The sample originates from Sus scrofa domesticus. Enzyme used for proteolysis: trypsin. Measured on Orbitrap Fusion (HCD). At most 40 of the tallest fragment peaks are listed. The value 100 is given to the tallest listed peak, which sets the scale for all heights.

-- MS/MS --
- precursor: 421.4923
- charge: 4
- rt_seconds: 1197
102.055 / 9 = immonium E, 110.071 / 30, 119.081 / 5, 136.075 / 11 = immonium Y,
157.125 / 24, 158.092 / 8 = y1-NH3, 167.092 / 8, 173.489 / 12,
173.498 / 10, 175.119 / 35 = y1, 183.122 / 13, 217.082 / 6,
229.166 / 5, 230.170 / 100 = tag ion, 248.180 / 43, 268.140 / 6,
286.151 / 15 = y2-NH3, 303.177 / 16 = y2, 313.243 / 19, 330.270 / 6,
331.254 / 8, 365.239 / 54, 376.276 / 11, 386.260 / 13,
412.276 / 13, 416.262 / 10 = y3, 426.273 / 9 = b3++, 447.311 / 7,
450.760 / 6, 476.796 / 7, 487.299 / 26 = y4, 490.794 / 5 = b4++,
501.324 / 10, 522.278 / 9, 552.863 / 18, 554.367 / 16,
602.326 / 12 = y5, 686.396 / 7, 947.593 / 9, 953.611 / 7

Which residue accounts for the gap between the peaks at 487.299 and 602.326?
Peak-to-peak difference 115.027; matches aspartate (D), residue mass 115.027.

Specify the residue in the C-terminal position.
Arginine (R).

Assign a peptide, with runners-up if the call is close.
[TMT6plex]-TK[TMT6plex]YETDAIQR, probability 99%

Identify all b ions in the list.
b3 and b4.

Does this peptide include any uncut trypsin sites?
Missed cleavages: 1; C-terminal to K2.

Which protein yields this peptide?
Myosin-2 (MYH2, Q9TV63), residues 1377 to 1386; number of other genes with the same peptide: 42.

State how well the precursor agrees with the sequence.
The calculated m/z equals 421.4924; accordingly, the error equals -0.2 ppm.